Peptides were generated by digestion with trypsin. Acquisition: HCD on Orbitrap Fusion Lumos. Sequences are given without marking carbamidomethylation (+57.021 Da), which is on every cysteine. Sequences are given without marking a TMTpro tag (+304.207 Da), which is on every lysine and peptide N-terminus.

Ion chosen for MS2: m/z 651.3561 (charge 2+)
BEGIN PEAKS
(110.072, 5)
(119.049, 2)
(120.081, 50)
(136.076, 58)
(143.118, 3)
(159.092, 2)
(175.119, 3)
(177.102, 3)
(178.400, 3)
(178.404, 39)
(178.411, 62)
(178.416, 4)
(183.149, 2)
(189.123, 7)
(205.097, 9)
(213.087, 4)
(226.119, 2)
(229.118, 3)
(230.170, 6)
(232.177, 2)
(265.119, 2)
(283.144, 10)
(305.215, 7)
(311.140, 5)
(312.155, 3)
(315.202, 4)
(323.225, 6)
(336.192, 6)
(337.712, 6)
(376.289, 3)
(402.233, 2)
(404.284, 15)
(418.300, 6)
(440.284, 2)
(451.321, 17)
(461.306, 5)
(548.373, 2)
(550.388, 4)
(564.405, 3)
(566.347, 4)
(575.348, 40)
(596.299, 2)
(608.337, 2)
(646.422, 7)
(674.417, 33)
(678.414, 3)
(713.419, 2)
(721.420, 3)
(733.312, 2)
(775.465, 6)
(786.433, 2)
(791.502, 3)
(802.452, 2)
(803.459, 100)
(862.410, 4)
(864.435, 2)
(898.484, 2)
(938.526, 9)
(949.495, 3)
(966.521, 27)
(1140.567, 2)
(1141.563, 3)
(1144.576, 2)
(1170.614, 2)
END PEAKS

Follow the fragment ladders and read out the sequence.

The precursor at m/z 651.3561, charge 2+, has a neutral mass of 1300.698 Da.

b series, N-terminal end first, starting from the mass of a proton (1.007):
b1 404.284: +403.277 = V with the terminal +304.21
b2 461.306: +57.022 = G
b3 575.348: +114.042 = N
b4 674.417: +99.069 = V
b5 803.459: +129.042 = E
b6 966.521: +163.062 = Y
b8 1170.614: +204.093 = a gap consistent with F + G
Beyond the last b ion, up to the whole peptide (MH+, less water): 113.08 = L/I

Partial sequence: VGNVEY<gap 204.093>L. Mass does not tell L from I, so L stands for either.

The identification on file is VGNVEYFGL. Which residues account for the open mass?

FG accounts for the 204.093 gap (calc. 204.090).
The whole peptide comes to 1300.699 Da, against 1300.698 measured.

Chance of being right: 0.99
Identified fragments: 120.081 is imm. F; 136.076 is imm. Y; 177.102 is int. FG-28; 189.123 is y2; 205.097 is int. FG; 229.118 is int. VE; 283.144 is int. YF-28; 305.215 is tag ion; 311.140 is int. YF; 336.192 is y3; 376.289 is a1; 404.284 is b1; 461.306 is b2; 575.348 is b3; 646.422 is a4; 674.417 is b4; 775.465 is a5; 786.433 is b5-17; 803.459 is b5; 938.526 is a6; 949.495 is b6-17; 966.521 is b6; 1170.614 is b8